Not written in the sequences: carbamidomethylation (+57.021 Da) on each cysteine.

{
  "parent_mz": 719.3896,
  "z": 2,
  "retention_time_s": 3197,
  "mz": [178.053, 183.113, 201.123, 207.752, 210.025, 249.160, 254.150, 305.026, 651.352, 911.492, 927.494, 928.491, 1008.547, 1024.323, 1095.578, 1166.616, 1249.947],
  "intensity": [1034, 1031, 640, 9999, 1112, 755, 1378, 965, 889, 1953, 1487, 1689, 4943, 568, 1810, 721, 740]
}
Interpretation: LSAASPPLAETGAPR (90%)
Mods: none
Elemental formula: C62H104N18O21
Theoretical neutral mass: 1436.7623 Da
Explained intensity: 39%
Bonds covered: 5 of 14
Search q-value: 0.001
Taxon: Homo sapiens
Neutral mass: 1436.765 Da
Order taken from the database: L1-S2, A3-S5, P7-G12, P14-R15
Fragment ions:
| m/z | ion |
|---|---|
| 183.11 | b2-H2O |
| 201.12 | b2 |
| 254.15 | b3-H2O |
| 911.49 | y9 |
| 1008.55 | y10 |
| 1095.58 | b12 |
| 1166.62 | b13 |

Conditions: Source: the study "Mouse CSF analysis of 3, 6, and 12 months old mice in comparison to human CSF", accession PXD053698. Organisms in this study: Homo sapiens and Mus musculus. Sample details: clinical group: no history of neurological disease; material: cerebrospinal fluid. Protein cleavage by trypsin. Recorded with HCD fragmentation (instrument: Q Exactive).